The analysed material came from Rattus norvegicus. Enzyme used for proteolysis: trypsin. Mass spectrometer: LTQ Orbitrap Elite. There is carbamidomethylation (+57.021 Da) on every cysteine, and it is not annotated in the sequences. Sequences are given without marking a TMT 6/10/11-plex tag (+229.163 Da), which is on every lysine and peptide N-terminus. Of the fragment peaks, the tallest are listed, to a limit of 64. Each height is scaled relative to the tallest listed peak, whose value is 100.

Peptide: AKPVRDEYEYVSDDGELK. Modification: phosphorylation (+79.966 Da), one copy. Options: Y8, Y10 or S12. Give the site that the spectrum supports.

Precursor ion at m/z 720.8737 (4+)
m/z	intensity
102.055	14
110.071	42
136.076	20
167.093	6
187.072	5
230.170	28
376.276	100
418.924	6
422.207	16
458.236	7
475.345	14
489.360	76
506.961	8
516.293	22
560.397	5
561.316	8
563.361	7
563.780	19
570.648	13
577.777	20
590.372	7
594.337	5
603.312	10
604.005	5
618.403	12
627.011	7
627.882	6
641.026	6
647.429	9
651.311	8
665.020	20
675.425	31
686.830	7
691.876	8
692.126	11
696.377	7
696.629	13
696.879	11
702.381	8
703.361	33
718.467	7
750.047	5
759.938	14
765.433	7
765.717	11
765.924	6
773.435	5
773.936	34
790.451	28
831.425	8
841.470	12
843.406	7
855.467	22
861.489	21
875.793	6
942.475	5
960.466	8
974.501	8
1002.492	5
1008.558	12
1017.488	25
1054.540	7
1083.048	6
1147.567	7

Supporting ion data: b10+++ at 570.648 and b10++ at 855.467. Fit: S12, not Y10. Placement on S12 fits b9+++ at 516.293, b9++ at 773.936 and b10++ at 855.467; placement on Y8 does not. Site: S12. Peptide: AKPVRDEYEYVS[+79.9663]DDGELK.

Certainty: near certain
Identified fragments: y1 376.276 | y2 489.360 | y3 618.403 | y4 675.425 | y5 790.451 | b6++ 563.361 | b7++ 627.882 | b7+++ 418.924 | b9++ 773.936 | b9+++ 516.293 | b10++ 855.467 | b10+++ 570.648 | y7-H3PO4 974.501 | b14-H3PO4++ 1054.540 | b15-H3PO4++ 1083.048 | b16-H3PO4++ 1147.567 | prec-H3PO4++++ 696.377 | int. GE 187.072 | Imm-E 102.055 | Imm-Y 136.076 | intact tag 230.170 | prec-H3PO4++++ iso1 696.629 | prec-H3PO4++++ iso2 696.879